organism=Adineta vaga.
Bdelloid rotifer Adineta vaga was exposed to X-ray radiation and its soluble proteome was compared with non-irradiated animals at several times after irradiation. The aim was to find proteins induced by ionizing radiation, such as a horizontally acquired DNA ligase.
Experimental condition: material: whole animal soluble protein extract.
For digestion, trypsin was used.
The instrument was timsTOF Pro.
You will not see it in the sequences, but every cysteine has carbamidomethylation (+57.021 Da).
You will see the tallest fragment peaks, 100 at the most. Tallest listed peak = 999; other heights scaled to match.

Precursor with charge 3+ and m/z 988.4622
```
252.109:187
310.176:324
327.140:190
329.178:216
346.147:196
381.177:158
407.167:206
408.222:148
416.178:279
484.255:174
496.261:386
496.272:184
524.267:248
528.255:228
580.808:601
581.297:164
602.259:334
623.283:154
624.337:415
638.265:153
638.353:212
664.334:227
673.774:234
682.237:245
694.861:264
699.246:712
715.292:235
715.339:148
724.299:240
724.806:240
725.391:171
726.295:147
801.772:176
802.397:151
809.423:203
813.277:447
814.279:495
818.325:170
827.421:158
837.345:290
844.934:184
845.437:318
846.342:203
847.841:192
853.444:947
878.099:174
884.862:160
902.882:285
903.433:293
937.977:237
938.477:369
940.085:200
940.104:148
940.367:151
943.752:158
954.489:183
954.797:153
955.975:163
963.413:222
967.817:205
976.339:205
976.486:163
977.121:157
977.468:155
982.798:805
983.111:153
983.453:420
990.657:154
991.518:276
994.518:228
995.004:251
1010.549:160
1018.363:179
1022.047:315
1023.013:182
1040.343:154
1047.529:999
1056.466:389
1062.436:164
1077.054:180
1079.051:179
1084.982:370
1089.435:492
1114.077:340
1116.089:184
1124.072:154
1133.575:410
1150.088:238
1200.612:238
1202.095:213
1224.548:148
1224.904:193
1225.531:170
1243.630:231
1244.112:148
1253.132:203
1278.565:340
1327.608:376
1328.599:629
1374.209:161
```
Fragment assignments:
252.109,internal GHG
310.176,y2
416.178,internal ATQD
524.267,y10^2
528.255,internal HNYL
580.808,y11^2
624.337,y5
638.265,b9^2
673.774,b10^2
694.861,y13^2
699.246,b5
715.292,b11-H2O^2
724.299,b11^2
724.806,b11^2 isotope
725.391,y6
809.423,y15^2
813.277,b6
837.345,b13-NH3^2
844.934,y16^2
845.437,y16^2 isotope
853.444,y8
878.099,y23^3
937.977,y17^2
938.477,y17^2 isotope
976.339,b7
982.798,prec-NH3^3
994.518,y18^2
1047.529,y10
1089.435,b8
1124.072,y20-H2O^2
1243.630,y22-NH3^2
1327.608,b23^2
Best candidate: (ac)-CEETHNYLWATQDILGHGATSQVYK - 99%
Mods: acetylation on the N-terminus
Formula: C130H191N35O43S
Theoretical neutral mass: 2962.3556 Da
Bond coverage: 15 of 24
Precursor neutral mass: 2962.365 Da
Order taken from the database: C1-E2, E3-H5, D13-I14, G16-H17, G18-A19, S21-V23, Y24-K25